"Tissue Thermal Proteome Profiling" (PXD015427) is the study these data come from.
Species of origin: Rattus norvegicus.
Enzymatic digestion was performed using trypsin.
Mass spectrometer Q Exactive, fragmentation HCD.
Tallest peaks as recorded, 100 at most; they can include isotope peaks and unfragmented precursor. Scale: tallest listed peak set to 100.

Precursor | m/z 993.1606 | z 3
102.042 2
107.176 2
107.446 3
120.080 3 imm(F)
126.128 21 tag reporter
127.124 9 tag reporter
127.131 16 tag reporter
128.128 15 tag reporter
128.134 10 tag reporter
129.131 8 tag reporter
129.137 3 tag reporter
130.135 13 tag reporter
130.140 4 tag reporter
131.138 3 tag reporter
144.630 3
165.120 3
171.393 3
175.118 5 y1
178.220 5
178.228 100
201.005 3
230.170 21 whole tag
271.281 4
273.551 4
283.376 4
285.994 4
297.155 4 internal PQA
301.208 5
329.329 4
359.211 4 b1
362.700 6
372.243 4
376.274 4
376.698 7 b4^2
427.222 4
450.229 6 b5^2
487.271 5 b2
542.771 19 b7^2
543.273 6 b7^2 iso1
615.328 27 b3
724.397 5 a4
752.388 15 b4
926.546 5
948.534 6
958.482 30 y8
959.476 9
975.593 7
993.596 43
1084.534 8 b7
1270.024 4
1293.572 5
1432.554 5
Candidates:
1. [+229.1629]-EQQHFGQPSSYFLQLPQAMELNR: 0.90
Mods: a TMT 6/10/11-plex tag on the N-terminus | Molecular formula: C130[13C]4H202N35[15N]O39S | Precursor error: -5.2 ppm | Bonds covered: 8 of 22 | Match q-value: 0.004 | Protein: Kynurenine--oxoglutarate transaminase 1 (Kyat1, Q08415) | Protein positions: 295-317 | Stretches of unproven order: G6-Q7, P8-L15, P16-N22